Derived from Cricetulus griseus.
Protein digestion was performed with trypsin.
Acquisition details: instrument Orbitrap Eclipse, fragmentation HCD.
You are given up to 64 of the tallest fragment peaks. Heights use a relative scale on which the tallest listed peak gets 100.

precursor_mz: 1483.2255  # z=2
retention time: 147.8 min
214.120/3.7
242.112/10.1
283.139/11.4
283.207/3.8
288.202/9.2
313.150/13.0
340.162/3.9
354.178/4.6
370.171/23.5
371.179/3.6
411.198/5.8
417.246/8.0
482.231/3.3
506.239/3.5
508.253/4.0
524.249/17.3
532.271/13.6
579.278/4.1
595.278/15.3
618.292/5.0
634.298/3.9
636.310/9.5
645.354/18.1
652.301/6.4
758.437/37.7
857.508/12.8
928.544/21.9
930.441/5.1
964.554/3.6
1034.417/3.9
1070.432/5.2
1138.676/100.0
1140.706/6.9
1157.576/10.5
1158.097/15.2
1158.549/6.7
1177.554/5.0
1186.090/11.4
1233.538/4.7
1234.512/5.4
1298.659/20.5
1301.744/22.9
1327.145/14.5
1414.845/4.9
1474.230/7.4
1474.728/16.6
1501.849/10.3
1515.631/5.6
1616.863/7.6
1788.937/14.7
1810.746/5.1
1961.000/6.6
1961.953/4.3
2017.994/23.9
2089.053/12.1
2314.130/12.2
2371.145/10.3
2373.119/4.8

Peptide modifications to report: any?
Yes, record acetylation on the N-terminus.

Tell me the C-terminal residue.
It is arginine (R).

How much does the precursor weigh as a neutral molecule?
By the relation M = (m/z − 1.00728) × 2, M is 2964.436 Da.

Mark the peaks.
288.202 -> y2 +LR, 417.246 -> y3 +E, 532.271 -> y4 +D, 645.354 -> y5 +I, 758.437 -> y6 +L, 857.508 -> y7 +V, 928.544 -> y8 +A, 1138.676 -> y10 +PI, 1301.744 -> y11 +Y, 1414.845 -> y12 +L, 1501.849 -> y13 +S, 1616.863 -> y14 +D, 1788.937 -> y16 +GD, 1961.000 -> y18 +GD, 2017.994 -> y19 +G, 2089.053 -> y20 +A, 2314.130 -> y23 +PGA, 1157.576 -> y23^2, 2371.145 -> y24 +G, 1186.090 -> y24^2, 1298.659 -> y27^2 +PGA, 1327.145 -> y28^2 +G, 242.112 -> b3 +(ac)-AGA, 313.150 -> b4 +A, 370.171 -> b5 +G, 524.249 -> b7 +PG, 595.278 -> b8 +A, 652.301 -> b9 +G, 506.239 -> b7-H2O, 634.298 -> b9-H2O, 930.441 -> b13-H2O, 214.120 -> a3, 1474.230 -> parent-H2O^2, 1474.728 -> parent-NH3^2, 283.139 -> AGPG internal, 354.178 -> PGAAG internal, 411.198 -> PGAAGG internal

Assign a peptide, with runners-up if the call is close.
1) (ac)-AGAAGPGAGPGAAGGDGDDSLYPIAVLIDELR	high

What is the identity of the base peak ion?
The ion at m/z 1138.676 is y10, corresponding to the last 10 residues (PIAVLIDELR), charge 1+.